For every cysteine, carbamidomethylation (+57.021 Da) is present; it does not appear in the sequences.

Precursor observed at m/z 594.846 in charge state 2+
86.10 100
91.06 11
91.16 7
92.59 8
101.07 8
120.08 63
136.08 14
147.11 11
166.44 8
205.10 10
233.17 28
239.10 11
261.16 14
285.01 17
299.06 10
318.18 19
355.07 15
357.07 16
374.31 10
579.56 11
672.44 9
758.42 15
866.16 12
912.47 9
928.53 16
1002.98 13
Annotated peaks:
147.11 → y1 +K
758.42 → y6
928.53 → y8 +GI
261.16 → b2 +LF
318.18 → b3 +G
233.17 → a2
205.10 → internal FG
86.10 → L/I immonium
120.08 → F immonium
Putative peptide: LFGIFGFLFK
ID confidence: 90%
Mods: none
Molecular formula: C64H89N11O11
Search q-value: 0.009

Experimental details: The runs appear to be proteomic (1 µg total) injections of what may be sand samples, possibly extracted with acetic acid. They fall into two groups (e1 and e2) with three runs each. Apparently 1 µg total protein injected on a Q Exactive with a 12 cm column at room temperature; acetic acid may have been used in extraction. The protein sample was treated with trypsin for digestion. Fragment ions were generated by HCD.